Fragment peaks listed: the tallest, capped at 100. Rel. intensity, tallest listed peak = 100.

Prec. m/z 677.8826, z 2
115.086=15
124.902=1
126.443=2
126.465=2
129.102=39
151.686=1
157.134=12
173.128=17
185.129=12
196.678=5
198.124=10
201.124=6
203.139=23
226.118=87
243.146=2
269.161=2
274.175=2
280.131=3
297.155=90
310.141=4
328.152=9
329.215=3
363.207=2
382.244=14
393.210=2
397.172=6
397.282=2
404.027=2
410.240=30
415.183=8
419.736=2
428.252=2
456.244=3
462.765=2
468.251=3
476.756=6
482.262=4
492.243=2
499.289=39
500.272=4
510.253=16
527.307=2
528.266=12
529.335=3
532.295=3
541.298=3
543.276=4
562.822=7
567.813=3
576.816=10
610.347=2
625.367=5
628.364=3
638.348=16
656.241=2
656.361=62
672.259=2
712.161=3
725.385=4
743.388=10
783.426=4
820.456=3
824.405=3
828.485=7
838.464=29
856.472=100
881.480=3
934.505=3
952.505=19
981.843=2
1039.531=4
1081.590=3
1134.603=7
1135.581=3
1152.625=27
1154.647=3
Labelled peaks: 203.139 y2 +IA; 274.175 y3 +A; 499.289 y5 +PQ; 1154.647 y11; 201.124 b2 +TV; 329.215 b3 +K; 656.361 b6 +PTE; 743.388 b7 +S; 856.472 b8 +I; 1081.590 b10 +PQ; 541.298 b10++; 1152.625 b11 +A; 576.816 b11++; 185.129 y2-H2O; 482.262 y5-NH3; 638.348 b6-H2O; 725.385 b7-H2O; 838.464 b8-H2O; 419.736 b8-H2O++; 532.295 b10-H2O++; 567.813 b11-H2O++; 173.128 a2; 628.364 a6; 828.485 a8; 198.124 int PQ-CO; 226.118 int PQ; 297.155 int PQA; 310.141 int PTE-H2O; 328.152 int PTE; 410.240 int IPQA; 415.183 int PTES; 456.244 int KPTE; 528.266 int PTESI
Top candidate: TVKPTESIPQAIA, near certain
Mods: none | Formula: C60H103N15O20 | Theoretical neutral mass: 1353.7504 Da | Precursor mass error: +0.2 ppm | Share of listed intensity explained: 74% | Cleavages seen: 7 of 12 | Termini: one end was not made by the enzyme | Order taken from the database: T1-V2, P4-E6, P9-Q10, I12-A13

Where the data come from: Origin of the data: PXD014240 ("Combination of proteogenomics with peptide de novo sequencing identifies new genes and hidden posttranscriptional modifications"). Sample: Sordaria macrospora. Sample details: strain: R19027 (wild type); genotype: wild type; genome: PRJNA391581; material: mycelium; time: 7 days; medium: BMM liquid medium; method: trypsin digestion, pH 8. Digestion of the proteins employed trypsin.